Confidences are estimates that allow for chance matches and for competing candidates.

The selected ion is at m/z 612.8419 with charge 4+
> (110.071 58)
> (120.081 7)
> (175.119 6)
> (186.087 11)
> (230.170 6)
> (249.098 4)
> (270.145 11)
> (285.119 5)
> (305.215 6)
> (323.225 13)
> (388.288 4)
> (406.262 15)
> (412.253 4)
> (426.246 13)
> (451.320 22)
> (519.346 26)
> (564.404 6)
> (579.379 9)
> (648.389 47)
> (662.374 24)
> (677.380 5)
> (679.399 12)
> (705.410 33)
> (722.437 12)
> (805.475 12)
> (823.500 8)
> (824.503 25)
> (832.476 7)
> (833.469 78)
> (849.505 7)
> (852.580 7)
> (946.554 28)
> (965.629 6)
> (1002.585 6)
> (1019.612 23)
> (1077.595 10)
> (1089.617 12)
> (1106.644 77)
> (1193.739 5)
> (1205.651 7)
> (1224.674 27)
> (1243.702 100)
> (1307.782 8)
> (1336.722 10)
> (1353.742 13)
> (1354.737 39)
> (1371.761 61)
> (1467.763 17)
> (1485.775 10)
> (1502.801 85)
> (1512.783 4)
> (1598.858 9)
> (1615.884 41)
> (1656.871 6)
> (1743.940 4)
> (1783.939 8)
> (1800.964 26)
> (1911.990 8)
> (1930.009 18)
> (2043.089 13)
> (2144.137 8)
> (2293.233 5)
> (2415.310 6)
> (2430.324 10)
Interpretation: (+304.21)-TLEGQLMQHSGLGIPRPGPR
Probability: 99%
Modified residues: a TMTpro tag on the N-terminus
Formula: C100[13C]7H179N31[15N]2O30S
Calculated mass: 2447.3392 Da
Precursor mass error: -0.3 ppm
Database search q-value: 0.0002
Source protein: Unconventional myosin-XVIIIa (Myo18a, D3ZFD0)
Protein positions: 171-190
Organism: Rattus norvegicus
Order not fixed by the main ion series: G11-L12, P15-R16, P17-P19
Fragment annotation:
175.119 y1
426.246 y4
679.399 y6
849.505 y8
1019.612 y10
1106.644 y11
1243.702 y12
1371.761 y13
1502.801 y14
1615.884 y15
1743.940 y16
1800.964 y17
1930.009 y18
2043.089 y19
406.262 b1
519.346 b2
648.389 b3
705.410 b4
833.469 b5
946.554 b6
1077.595 b7
1205.651 b8
1656.871 b13
662.374 y6-NH3
832.476 y8-NH3
1002.585 y10-NH3
1089.617 y11-NH3
1353.742 y13-H2O
1354.737 y13-NH3
677.380 y13-H2O²⁺
1485.775 y14-NH3
1598.858 y15-NH3
1783.939 y17-NH3
1911.990 y18-H2O
805.475 a5
1224.674 p²⁺
186.087 internal GQ
110.071 imm(H)
305.215 whole tag

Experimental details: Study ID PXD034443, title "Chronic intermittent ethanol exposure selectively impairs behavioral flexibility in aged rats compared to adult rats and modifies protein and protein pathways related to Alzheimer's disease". Sample from Rattus norvegicus. Sample conditions: material: hippocampus; time: young adult (8 weeks old at start); tmt mix: ethanol gavage and water gavage rats; fraction: 9. Proteolysis: trypsin. The mass spectrometer used for acquisition was Q Exactive HF.